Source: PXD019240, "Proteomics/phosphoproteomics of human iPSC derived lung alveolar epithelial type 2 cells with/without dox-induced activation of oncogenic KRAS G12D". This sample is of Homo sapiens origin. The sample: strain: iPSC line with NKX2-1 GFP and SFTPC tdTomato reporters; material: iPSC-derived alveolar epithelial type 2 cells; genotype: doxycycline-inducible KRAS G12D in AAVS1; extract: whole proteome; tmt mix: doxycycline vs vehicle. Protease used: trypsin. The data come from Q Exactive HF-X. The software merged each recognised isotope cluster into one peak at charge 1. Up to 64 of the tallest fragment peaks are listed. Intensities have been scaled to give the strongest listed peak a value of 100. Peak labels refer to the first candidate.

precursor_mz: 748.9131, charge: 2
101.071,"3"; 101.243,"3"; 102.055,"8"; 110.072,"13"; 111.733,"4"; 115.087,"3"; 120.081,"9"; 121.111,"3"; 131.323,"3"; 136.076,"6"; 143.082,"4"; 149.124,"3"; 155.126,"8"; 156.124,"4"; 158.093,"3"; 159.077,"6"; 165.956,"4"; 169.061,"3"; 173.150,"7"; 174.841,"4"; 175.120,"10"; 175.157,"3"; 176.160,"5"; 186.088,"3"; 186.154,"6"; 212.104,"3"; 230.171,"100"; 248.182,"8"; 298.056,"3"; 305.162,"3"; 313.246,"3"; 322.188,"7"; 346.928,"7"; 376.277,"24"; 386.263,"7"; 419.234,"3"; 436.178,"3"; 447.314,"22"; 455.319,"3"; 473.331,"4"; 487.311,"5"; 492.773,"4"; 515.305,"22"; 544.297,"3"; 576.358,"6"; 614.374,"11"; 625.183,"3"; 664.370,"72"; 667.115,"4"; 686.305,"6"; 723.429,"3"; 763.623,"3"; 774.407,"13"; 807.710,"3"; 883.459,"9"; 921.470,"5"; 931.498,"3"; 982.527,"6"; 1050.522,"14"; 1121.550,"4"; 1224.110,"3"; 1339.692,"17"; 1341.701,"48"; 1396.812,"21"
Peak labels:
cleaved tag 230.171
y1 376.277
y2 447.314
b2 515.305
b6 1050.522
b4 774.407
b3 614.374
y5 883.459
immonium F 120.081
immonium E 102.055
y3 576.358
y6 982.527
b5 921.470
a2 487.311
b7 1121.550
y4 723.429
Plausible peptides:
#1 [TMT6plex]-GK[Succinyl]VC[Carbamidomethyl]FEAK[TMT6plex] [0.90]
Monoisotopic mass: 1495.8110 Da
Backbone bonds with an ion: 6 of 7
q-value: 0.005
Source protein: Heterogeneous nuclear ribonucleoprotein U-like protein 2 (HNRNPUL2, Q1KMD3)
Position in protein: 290-297
Order not fixed by the main ion series: G1-K2